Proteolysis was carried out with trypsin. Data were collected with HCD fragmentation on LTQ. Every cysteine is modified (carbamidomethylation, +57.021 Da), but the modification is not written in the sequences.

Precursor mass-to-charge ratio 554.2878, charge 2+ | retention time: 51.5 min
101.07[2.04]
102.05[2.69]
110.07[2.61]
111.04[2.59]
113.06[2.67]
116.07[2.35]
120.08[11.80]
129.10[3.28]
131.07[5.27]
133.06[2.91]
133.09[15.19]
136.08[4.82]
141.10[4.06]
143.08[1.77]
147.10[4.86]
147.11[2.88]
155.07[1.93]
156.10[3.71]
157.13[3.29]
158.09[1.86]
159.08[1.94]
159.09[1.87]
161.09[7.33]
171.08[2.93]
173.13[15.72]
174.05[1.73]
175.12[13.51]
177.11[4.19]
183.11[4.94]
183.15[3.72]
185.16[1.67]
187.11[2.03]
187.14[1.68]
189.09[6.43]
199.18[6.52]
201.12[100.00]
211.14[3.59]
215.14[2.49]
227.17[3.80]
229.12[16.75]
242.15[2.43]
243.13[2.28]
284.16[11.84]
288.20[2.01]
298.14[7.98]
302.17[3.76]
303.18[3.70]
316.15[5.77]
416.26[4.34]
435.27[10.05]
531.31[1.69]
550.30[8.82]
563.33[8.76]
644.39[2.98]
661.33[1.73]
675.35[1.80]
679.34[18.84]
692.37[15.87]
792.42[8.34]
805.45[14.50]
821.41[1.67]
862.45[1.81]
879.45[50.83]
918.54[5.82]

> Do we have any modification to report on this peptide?
None to report.

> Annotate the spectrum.
- 102.05: imm. E
- 120.08: imm. F
- 158.09: y1-NH3
- 175.12: y1
- 201.12: a2
- 215.14: internal-LE-CO
- 229.12: b2
- 243.13: internal-LE
- 288.20: y2
- 298.14: b3-H2O
- 316.15: b3
- 435.27: y3
- 550.30: y4
- 661.33: y5-H2O
- 679.34: y5
- 792.42: y6
- 879.45: y7

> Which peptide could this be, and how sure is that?
1) DISLEDFIR [secure, 99%]

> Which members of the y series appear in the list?
y1, y2, y3, y4, y5, y6 and y7.

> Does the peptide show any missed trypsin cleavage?
Missed cleavages: none.